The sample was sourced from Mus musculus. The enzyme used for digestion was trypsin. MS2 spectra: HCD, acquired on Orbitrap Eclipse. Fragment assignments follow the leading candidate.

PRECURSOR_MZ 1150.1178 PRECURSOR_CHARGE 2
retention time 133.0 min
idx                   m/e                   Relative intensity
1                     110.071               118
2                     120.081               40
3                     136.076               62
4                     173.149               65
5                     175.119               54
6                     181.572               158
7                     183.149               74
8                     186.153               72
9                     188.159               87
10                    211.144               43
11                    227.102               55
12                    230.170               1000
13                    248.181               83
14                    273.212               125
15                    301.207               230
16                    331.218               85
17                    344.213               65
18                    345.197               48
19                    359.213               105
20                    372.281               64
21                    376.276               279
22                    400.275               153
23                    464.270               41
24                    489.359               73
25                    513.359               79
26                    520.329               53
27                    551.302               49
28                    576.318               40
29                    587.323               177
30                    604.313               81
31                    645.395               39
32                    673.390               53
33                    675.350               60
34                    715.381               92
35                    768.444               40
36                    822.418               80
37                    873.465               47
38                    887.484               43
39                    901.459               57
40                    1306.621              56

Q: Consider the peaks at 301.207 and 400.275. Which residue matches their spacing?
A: Gap 99.068: valine (V), residue mass 99.068.

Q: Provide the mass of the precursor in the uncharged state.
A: The m/z less the proton mass (1.00728), all multiplied by 2, is 2298.221 Da.

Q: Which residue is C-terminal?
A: Residue: lysine (K).

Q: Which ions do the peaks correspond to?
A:
m/z 376.28: y1
m/z 520.33: y3
m/z 768.44: y5
m/z 301.21: b1
m/z 400.28: b2
m/z 513.36: b3
m/z 673.39: b4
m/z 887.48: b6
m/z 273.21: a1
m/z 372.28: a2
m/z 645.40: a4
m/z 120.08: imm. F
m/z 230.17: intact tag

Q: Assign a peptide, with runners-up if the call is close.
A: (tmt)-AVLC(cam)VDSTDDLLFTGSK(tmt), 0.99

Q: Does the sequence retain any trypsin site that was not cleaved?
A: No site was missed.